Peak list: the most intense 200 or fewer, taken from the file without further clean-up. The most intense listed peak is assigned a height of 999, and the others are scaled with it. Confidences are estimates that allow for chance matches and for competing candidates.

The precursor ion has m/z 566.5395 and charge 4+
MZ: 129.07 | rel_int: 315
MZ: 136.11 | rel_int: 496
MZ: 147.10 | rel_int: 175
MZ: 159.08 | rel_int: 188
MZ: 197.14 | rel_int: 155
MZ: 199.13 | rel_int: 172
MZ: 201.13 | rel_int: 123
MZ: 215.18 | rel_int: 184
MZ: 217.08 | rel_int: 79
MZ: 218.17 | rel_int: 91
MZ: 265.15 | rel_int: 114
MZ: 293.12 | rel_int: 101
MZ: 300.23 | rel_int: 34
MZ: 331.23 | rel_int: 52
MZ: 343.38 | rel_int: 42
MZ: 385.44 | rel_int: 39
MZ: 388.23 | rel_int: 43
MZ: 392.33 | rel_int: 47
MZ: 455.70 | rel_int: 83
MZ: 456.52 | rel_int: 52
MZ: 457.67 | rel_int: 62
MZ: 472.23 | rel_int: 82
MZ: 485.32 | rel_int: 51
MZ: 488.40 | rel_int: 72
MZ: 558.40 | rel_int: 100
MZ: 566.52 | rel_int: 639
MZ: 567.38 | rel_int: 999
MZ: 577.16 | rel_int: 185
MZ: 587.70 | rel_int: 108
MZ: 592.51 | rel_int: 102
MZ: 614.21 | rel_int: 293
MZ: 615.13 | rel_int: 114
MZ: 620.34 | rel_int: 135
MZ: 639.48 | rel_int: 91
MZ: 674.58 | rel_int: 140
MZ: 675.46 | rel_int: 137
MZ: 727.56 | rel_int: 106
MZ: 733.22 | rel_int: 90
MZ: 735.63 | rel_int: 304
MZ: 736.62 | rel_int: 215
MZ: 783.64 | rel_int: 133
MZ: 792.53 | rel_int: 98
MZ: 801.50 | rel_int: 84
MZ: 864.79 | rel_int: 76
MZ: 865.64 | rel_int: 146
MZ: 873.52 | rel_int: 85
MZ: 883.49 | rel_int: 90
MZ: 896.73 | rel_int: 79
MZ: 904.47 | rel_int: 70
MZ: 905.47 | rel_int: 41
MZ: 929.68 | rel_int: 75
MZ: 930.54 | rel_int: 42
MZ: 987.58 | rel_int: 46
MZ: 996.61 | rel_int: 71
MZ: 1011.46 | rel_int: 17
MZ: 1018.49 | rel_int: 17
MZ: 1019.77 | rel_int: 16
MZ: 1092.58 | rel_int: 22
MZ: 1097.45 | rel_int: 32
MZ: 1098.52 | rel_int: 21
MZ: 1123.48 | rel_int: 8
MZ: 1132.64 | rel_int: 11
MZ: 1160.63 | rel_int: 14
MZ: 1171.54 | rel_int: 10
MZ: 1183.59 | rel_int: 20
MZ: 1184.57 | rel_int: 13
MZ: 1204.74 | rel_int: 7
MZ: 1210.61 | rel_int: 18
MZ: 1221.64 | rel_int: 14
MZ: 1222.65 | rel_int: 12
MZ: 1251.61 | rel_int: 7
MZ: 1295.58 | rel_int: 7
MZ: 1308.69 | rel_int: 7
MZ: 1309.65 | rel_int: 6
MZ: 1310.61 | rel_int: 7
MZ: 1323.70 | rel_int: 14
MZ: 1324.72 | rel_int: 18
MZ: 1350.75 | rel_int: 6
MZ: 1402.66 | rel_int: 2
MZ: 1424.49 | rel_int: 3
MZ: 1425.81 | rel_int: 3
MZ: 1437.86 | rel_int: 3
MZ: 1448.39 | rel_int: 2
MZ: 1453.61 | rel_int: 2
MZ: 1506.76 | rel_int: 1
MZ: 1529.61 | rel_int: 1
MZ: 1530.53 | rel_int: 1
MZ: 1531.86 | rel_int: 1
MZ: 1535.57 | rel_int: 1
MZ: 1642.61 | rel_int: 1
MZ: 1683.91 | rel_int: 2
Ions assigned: 147.10 [y1 +K] | 218.17 [y2 +A] | 331.23 [y3 +I] | 558.40 [y5 +NL] | 801.50 [y7 +DK] | 1092.58 [y10 +GYA] | 1221.64 [y11 +E] | 488.40 [y13^3 +IK] | 783.64 [y14^2 +C] | 864.79 [y15^2 +Y] | 577.16 [y15^3] | 929.68 [y16^2 +E] | 620.34 [y16^3] | 1011.46 [y17^2 +Y] | 674.58 [y17^3] | 457.67 [b7^2] | 1171.54 [b9 +KE] | 129.07 [y1-H2O] | 201.13 [y2-NH3] | 1018.49 [y9-NH3] | 388.23 [b3-H2O] | 1210.61 [b10-H2O] | 215.18 [a2] | 136.11 [imm(Y)] | 1222.65 [y11 isotope]
Call: ELYEYCIKEGYADKNLIAK
Reliability: almost certain, 99%
Precursor mass error: +2.1 ppm | Matched intensity: 33% | Source protein: Protein BUD31 homolog (Bud31, Q6PGH1) | Residues: 73-91

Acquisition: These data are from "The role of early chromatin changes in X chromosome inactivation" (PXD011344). Sample: Mus musculus. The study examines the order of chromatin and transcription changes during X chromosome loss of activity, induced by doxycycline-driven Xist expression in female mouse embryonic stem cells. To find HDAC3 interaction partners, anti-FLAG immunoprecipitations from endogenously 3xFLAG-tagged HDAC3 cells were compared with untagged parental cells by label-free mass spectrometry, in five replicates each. Sample conditions: strain: TX1072 female embryonic stem cell line or derived clone; material: embryonic stem cell nuclear extract; extract: anti-FLAG immunoprecipitation, on-bead digest. Digest: trypsin. Mass spectrometer Orbitrap Fusion, fragmentation HCD. Fragments were measured at unit resolution, so match them within 0.5 m/z.